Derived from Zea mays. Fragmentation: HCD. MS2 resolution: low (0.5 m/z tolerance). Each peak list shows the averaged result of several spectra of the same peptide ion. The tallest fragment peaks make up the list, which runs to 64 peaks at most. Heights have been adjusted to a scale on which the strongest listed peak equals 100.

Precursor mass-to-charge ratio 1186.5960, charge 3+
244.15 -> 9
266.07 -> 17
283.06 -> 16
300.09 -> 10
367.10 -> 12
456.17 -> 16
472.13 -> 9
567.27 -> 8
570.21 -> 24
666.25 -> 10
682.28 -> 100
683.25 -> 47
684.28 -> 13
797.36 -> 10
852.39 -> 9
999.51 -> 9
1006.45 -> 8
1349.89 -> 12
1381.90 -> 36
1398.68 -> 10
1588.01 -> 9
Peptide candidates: {"NPATGEIIPIWVADYVLGSYGTGAIM[Oxidation]AVPAHDSR": 0.90}
PTMs: oxidation on M26; Monoisotopic mass: 3556.7661 Da; Share of listed intensity explained: 70%; Bond coverage: 9 of 33; Order taken from the database: N1-A3, G5-E6, P9-I10, W11-Y20, G21-I25, A27-V28, P29-R34
Explained peaks:
y2-18	244.15
b3-17	266.07
b3	283.06
b4-17	367.10
y5-18	567.27
b6	570.21
b7-17	666.25
y6	682.28
y8	852.39
y9	999.51
b10	1006.45
y26(2+)	1381.90
y14	1398.68
y30(2+)	1588.01